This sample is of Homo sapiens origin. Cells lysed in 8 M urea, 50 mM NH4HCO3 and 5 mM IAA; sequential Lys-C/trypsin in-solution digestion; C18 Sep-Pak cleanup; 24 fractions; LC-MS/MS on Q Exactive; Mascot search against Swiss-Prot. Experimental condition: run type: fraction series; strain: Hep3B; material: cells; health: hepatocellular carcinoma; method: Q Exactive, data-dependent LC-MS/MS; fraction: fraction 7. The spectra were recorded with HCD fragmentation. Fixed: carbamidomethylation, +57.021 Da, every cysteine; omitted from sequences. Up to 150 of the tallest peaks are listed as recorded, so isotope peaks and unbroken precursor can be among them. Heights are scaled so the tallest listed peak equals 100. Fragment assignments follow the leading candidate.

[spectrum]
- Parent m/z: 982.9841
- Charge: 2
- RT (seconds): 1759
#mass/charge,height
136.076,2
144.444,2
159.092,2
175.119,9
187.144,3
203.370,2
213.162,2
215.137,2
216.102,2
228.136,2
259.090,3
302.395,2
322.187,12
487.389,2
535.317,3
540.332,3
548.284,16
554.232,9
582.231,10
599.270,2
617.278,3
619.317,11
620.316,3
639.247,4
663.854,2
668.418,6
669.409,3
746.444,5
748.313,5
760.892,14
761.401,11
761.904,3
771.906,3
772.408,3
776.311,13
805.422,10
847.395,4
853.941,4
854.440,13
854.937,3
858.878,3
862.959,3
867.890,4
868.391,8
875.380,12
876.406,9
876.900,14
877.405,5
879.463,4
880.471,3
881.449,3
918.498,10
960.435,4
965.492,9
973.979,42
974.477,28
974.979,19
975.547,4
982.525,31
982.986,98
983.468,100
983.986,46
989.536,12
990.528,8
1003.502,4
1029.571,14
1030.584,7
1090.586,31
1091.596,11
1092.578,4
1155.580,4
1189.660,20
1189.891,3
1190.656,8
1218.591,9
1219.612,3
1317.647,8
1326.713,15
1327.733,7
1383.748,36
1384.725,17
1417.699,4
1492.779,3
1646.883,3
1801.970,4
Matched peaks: y1 +R (175.119), y2 +F (322.187), y4 +PE (548.284), y5 +A (619.317), y7 +SV (805.422), y8 +L (918.498), y9 +A (989.536), y10 +T (1090.586), y11 +V (1189.660), y12 +H (1326.713), y12++ (663.854), y13 +G (1383.748), y14++ +H (760.892), y15++ +W (853.941), b2 +EE (259.090), b4 +WH (582.231), b5 +G (639.247), b6 +H (776.311), b7 +V (875.380), b13 (1417.699), a4 (554.232), a6 (748.313), p-H2O++ (973.979), p++ (982.986), Imm-W (159.092), y5 13C (620.316), y14++ 13C (761.401), y14++ 13C2 (761.904), p-H2O++ 13C (974.477), p-H2O++ 13C2 (974.979), y10 13C (1091.596), y11 13C (1190.656)
Best hit: EEWHGHVTALSVAPEFR
Confidence in the match: 99%
Modifications: none | Molecular formula: C89H129N25O26 | Calculated monoisotopic mass: 1963.9541 Da | Precursor error: -0.2 ppm | Matched intensity: 54% | Bonds covered: 13 of 16